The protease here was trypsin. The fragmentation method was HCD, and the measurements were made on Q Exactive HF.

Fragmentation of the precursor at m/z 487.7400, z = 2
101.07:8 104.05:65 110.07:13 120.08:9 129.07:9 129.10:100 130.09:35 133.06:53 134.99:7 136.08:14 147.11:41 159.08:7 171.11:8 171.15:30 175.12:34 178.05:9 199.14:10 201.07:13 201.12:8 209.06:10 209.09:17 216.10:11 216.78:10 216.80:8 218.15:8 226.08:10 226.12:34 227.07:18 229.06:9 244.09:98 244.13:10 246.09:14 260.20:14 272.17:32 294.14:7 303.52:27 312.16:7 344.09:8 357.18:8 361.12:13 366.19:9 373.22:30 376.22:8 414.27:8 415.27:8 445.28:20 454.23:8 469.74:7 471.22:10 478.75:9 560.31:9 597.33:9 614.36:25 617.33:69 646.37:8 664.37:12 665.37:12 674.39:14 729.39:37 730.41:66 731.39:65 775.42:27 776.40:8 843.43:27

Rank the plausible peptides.
#1 MNDQLTPR (confidence 99%)

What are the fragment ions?
- 175.12: y(1)+
- 272.17: y(2)+
- 373.22: y(3)+
- 614.36: y(5)+
- 729.39: y(6)+
- 843.43: y(7)+
- 246.09: b(2)+
- 361.12: b(3)+
- 597.33: y(5)-NH3+
- 229.06: b(2)-NH3+
- 344.09: b(3)-NH3+
- 357.18: internal-DQL
- 471.22: internal-NDQL
- 101.07: Imm-Q
- 104.05: Imm-M

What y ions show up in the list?
y1, y2, y3, y5, y6 and y7.

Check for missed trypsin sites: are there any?
No missed cleavages.